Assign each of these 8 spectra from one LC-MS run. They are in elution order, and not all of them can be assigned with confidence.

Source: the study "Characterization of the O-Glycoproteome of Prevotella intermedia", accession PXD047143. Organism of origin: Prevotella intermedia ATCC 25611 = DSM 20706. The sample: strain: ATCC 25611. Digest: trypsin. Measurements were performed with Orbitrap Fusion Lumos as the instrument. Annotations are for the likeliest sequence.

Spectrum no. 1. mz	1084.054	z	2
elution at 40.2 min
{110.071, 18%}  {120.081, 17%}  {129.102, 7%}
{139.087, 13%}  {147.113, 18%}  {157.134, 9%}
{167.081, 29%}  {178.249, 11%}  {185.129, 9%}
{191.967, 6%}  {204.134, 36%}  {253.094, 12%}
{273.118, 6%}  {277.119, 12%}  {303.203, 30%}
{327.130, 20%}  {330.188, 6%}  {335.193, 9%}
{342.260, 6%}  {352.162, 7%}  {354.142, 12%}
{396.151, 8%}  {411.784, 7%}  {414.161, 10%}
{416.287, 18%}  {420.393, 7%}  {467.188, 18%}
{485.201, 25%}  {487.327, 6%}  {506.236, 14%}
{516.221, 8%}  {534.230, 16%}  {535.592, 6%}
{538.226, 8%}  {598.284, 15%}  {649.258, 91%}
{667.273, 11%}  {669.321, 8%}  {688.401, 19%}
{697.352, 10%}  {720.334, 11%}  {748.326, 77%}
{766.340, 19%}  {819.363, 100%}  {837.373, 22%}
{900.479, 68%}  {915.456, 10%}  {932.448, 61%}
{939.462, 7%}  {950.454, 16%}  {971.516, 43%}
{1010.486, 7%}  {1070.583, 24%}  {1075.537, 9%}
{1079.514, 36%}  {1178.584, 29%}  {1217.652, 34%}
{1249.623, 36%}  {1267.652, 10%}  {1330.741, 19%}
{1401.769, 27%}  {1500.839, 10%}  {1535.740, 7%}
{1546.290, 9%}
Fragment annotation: 110.07 [imm. H] | 120.08 [imm. F] | 129.10 [y1-H2O] | 147.11 [y1] | 157.13 [internal AI-CO] | 167.08 [b2-H2O] | 185.13 [internal AI] | 204.13 [y2] | 253.09 [internal HD] | 273.12 [internal NSA] | 303.20 [y3] | 327.13 [internal PDN] | 352.16 [internal HDV] | 354.14 [internal THD] | 414.16 [internal PDNS] | 416.29 [y4] | 485.20 [internal PDNSA] | 487.33 [y5] | 534.23 [b5-H2O] | 598.28 [internal PDNSAI] | 649.26 [b6-H2O] | 667.27 [b6] | 688.40 [y7] | 748.33 [b7-H2O] | 766.34 [b7] | 819.36 [b8-H2O] | 837.37 [b8] | 900.48 [y9] | 932.45 [b9-H2O] | 950.45 [b9] | 971.52 [y10] | 1070.58 [y11] | 1075.54 [precursor-NH3^2] | 1079.51 [b10-H2O] | 1178.58 [b11-H2O] | 1217.65 [y12] | 1249.62 [b12-H2O] | 1330.74 [y13] | 1401.77 [y14] | 1500.84 [y15]
Candidate peptides:
- (ac)-AAETHDVAIFVAPDNSAIVGK [90%]
Share of listed intensity explained: 83%
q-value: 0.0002

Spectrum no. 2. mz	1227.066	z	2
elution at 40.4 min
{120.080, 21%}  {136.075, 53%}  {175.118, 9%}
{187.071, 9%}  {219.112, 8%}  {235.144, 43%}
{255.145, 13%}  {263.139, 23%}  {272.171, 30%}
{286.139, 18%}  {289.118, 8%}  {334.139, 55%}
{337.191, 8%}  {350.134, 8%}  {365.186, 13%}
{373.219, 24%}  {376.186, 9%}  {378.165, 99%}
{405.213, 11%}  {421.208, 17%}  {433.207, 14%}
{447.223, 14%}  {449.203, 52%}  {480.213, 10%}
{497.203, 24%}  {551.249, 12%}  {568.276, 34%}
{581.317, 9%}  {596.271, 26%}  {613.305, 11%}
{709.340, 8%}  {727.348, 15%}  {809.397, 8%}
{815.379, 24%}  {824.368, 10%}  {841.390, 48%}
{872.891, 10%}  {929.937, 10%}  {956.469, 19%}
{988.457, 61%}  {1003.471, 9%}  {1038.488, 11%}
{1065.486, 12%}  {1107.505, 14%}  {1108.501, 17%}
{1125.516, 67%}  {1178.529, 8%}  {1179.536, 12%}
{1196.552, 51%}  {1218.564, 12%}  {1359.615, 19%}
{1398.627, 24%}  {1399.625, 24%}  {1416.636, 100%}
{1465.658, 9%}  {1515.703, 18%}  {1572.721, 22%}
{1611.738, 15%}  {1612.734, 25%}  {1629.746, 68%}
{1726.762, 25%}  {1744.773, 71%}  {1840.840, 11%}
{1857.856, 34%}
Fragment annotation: no assignments
Candidate peptides: no peptide assigned

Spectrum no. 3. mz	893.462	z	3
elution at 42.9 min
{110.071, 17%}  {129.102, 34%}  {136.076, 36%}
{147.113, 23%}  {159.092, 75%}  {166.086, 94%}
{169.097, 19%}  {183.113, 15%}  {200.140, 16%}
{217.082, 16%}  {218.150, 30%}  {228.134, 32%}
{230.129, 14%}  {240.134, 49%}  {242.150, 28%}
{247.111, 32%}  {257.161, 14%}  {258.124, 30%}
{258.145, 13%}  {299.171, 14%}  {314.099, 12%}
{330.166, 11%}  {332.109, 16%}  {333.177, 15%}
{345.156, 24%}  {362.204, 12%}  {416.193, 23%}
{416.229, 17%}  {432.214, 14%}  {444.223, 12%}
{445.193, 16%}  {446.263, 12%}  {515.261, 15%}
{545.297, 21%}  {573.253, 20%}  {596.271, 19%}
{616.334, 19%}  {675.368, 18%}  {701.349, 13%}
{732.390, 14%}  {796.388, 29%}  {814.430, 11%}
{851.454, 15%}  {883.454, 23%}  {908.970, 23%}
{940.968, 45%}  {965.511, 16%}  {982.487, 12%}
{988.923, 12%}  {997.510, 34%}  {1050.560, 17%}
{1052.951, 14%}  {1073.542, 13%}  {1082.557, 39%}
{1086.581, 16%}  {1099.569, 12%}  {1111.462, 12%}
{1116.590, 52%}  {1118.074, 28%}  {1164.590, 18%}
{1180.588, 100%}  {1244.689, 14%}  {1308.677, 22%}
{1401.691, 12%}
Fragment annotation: 129.10 [y1-H2O] | 147.11 [y1] | 159.09 [imm. W] | 169.10 [b2-H2O] | 240.13 [b3-H2O] | 242.15 [internal AGI] | 258.15 [b3] | 314.10 [internal N(deam)SE-H2O] | 330.17 [internal SEL] | 332.11 [internal N(deam)SE] | 345.16 [internal SAW] | 362.20 [y3] | 416.19 [internal SAWA] | 416.23 [a4] | 444.22 [b4] | 445.19 [internal IN(deam)SE] | 515.26 [b5] | 596.27 [y5] | 732.39 [y7-CH4SO] | 796.39 [y7] | 851.45 [y16-CH4SO^2] | 883.45 [y16^2] | 908.97 [y17-CH4SO^2] | 940.97 [y17^2] | 965.51 [y18-CH4SO^2] | 982.49 [y9] | 997.51 [y18^2] | 1050.56 [y20-CH4SO^2] | 1082.56 [y20^2] | 1116.59 [y11-CH4SO] | 1118.07 [y21^2] | 1180.59 [y11] | 1244.69 [y12-CH4SO] | 1308.68 [y12]
Candidate peptides:
- VSAWAGIIN(deam)SELQKPTSVSLSM(ox)TNK [95%]
Share of listed intensity explained: 59%
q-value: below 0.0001

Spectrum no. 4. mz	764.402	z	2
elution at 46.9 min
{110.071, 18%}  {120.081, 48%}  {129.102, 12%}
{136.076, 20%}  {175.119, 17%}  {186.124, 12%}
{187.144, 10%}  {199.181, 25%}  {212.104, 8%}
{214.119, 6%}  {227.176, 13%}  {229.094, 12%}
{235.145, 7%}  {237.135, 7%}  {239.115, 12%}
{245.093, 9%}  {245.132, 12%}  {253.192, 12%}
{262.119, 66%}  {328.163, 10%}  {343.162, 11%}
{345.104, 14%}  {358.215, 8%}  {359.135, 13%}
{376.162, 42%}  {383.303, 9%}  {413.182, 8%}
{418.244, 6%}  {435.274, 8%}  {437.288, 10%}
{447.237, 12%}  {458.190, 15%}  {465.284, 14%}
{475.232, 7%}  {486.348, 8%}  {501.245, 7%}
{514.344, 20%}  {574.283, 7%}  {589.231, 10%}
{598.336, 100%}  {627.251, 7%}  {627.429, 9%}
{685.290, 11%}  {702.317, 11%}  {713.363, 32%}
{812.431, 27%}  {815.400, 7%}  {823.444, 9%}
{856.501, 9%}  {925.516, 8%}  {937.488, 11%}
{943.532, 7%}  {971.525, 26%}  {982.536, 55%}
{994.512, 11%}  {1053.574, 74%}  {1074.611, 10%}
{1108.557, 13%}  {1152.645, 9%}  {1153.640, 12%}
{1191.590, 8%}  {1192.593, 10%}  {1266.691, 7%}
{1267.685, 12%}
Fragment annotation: 120.08 [imm. F] | 136.08 [imm. Y] | 175.12 [y1] | 186.12 [internal NV-CO] | 214.12 [internal NV] | 229.09 [internal NN] | 245.09 [b2-NH3] | 262.12 [b2] | 328.16 [internal NNV] | 359.14 [b3-NH3] | 376.16 [b3] | 418.24 [y3-NH3] | 435.27 [y3] | 447.24 [a4] | 475.23 [b4] | 598.34 [y4] | 713.36 [y5] | 812.43 [y6] | 925.52 [y7] | 982.54 [y8] | 1053.57 [y9] | 1152.65 [y10] | 1153.64 [y10 isotope] | 1266.69 [y11]
Candidate peptides:
- FNNVAGIVN(deam)YFIR [99%]
Share of listed intensity explained: 58%
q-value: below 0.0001

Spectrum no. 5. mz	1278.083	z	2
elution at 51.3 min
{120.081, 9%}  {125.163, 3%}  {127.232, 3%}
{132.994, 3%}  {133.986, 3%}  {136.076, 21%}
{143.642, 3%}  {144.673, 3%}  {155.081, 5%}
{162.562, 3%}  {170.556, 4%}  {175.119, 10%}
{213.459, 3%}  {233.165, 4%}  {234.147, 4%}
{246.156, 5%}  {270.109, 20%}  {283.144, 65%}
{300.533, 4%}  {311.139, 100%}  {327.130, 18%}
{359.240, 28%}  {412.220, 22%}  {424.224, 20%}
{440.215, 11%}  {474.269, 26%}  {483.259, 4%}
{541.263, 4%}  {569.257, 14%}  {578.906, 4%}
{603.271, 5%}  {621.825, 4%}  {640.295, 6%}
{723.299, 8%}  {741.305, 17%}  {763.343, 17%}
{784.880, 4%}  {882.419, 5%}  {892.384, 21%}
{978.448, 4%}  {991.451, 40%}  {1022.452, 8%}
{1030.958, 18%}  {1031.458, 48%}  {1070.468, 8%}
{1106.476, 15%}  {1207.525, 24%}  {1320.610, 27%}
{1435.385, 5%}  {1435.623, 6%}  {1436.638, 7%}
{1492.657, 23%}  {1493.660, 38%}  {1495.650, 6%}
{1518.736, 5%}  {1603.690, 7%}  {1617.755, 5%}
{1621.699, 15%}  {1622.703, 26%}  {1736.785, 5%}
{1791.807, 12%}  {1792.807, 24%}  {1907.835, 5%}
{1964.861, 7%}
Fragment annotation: no assignments
Candidate peptides: not identified

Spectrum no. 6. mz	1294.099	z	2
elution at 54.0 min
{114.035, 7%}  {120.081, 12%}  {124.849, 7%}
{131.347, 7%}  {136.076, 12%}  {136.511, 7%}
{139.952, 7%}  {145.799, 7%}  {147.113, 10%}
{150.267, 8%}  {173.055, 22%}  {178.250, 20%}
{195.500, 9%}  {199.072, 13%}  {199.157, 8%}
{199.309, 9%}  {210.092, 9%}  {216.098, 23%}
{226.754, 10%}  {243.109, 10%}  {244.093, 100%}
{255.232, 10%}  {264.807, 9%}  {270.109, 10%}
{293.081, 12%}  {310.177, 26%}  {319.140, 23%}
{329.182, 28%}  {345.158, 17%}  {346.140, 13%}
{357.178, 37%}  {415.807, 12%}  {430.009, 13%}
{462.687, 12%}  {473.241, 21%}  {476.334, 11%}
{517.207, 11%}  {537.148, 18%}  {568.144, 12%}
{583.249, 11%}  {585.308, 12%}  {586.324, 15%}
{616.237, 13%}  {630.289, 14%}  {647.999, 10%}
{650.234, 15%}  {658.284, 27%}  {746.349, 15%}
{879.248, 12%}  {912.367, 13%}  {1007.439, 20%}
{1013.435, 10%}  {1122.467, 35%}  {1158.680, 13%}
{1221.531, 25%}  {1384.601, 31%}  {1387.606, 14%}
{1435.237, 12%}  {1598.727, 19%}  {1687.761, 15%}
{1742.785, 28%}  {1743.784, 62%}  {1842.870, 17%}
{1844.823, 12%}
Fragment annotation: 120.08 [imm. F] | 136.08 [imm. Y] | 147.11 [y1] | 173.06 [b2] | 216.10 [a3] | 243.11 [internal NGA] | 244.09 [b3] | 293.08 [internal EM(diox)] | 310.18 [y2] | 319.14 [internal FNG] | 329.18 [a4] | 357.18 [b4] | 473.24 [y3] | 537.15 [internal DEM(diox)E] | 586.32 [y4] | 658.28 [b7-NH3] | 746.35 [b8] | 1007.44 [y7] | 1122.47 [y8] | 1221.53 [y9] | 1384.60 [y10] | 1598.73 [y12] | 1742.79 [y14]
Candidate peptides:
- DGAIFNGAVGSTLYVDEM(diox)ELYYK [85%]
Share of listed intensity explained: 53%
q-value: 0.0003

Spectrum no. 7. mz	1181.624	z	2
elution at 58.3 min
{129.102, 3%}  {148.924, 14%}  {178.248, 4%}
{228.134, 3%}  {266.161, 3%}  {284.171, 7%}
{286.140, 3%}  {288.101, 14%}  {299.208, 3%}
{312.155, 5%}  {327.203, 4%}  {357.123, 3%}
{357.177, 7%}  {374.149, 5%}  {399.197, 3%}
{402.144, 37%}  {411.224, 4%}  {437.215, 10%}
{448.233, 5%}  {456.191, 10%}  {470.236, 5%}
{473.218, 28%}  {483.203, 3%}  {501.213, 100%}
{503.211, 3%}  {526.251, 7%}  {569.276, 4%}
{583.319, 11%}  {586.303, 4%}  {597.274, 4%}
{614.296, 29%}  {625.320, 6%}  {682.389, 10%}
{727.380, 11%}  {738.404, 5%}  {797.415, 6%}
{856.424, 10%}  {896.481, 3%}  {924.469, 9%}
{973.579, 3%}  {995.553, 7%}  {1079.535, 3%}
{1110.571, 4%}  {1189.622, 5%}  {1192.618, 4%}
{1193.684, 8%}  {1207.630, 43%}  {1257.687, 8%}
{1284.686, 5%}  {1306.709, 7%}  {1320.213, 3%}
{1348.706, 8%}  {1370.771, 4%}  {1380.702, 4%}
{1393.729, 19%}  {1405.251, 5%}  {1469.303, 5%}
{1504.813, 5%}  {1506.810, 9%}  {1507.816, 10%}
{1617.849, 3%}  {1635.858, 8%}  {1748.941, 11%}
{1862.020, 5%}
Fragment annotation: 129.10 [y1-H2O] | 266.16 [y2-H2O] | 284.17 [y2] | 288.10 [b3] | 312.16 [internal VPD] | 327.20 [internal NVI] | 374.15 [a4] | 399.20 [y3] | 402.14 [b4] | 411.22 [internal VPDV] | 437.22 [internal LADH] | 470.24 [y4] | 473.22 [a5] | 483.20 [b5-H2O] | 501.21 [b5] | 526.25 [internal PDVVD] | 583.32 [y5] | 586.30 [a6] | 597.27 [b6-NH3] | 614.30 [b6] | 625.32 [internal PDVVDV] | 682.39 [y6] | 727.38 [b7] | 797.42 [y7] | 856.42 [b8] | 896.48 [y8] | 995.55 [y9] | 1110.57 [y10] | 1189.62 [y11-H2O] | 1207.63 [y11] | 1306.71 [y12] | 1393.73 [y13] | 1506.81 [y14] | 1507.82 [y14 isotope] | 1617.85 [y15-H2O] | 1635.86 [y15] | 1748.94 [y16] | 1862.02 [y17]
Candidate peptides:
- (ac)-GGMNVILEISVPDVVDVLADHK [90%]
Share of listed intensity explained: 77%
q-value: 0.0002

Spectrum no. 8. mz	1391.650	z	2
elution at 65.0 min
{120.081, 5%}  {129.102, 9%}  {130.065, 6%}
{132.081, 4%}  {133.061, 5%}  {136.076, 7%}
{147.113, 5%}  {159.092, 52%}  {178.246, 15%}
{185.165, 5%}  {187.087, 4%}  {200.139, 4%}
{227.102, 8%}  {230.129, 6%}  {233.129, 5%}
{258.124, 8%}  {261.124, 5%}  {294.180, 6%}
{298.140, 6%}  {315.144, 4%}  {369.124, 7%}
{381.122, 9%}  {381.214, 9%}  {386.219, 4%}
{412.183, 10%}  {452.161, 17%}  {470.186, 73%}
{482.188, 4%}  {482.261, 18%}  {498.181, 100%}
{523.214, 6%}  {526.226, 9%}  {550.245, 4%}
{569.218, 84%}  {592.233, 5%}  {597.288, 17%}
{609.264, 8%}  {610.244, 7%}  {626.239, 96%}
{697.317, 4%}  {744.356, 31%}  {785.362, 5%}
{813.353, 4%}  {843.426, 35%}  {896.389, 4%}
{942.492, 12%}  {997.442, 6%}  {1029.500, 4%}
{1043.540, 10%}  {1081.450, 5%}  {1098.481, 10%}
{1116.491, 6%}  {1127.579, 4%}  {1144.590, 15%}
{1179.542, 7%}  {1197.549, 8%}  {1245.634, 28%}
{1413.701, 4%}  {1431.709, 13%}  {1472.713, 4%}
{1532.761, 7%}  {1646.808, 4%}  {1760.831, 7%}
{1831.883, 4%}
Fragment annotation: 120.08 [imm. F] | 129.10 [y1-H2O] | 147.11 [y1] | 159.09 [imm. W] | 227.10 [internal PE] | 230.13 [internal AW-CO] | 258.12 [internal AW] | 294.18 [y2] | 298.14 [internal PEA] | 315.14 [internal WAG] | 381.21 [y3] | 412.18 [internal PEAN] | 470.19 [a4] | 482.26 [y4] | 498.18 [b4] | 526.23 [internal PEANN] | 569.22 [b5] | 597.29 [y5] | 626.24 [b6] | 744.36 [y6] | 843.43 [y7] | 942.49 [y8] | 1029.50 [y18^2] | 1043.54 [y9] | 1144.59 [y10] | 1245.63 [y11] | 1413.70 [y12-H2O] | 1431.71 [y12] | 1532.76 [y13] | 1646.81 [y14] | 1831.88 [y16]
Candidate peptides:
- C(pyrocam)PAWAGVPEANNTWTTTVVFDTSFK [70%]